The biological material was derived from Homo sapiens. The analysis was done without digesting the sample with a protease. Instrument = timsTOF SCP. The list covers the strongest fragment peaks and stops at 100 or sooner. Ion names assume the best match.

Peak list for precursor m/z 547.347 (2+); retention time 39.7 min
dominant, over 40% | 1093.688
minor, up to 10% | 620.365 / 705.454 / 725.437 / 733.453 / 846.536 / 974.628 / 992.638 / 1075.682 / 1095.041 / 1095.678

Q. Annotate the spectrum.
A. 620.365: b5; 733.453: b6 +L; 846.536: b7 +L; 974.628: b8 +K; 705.454: a6; 1093.688: precursor

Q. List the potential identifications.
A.
  VVRHQLLKT: high

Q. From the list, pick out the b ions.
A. b5, b6, b7 and b8.

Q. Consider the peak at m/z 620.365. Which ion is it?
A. m/z 620.365 is assigned as b5, that is, the first 5 residues (VVRHQ), charge 1+.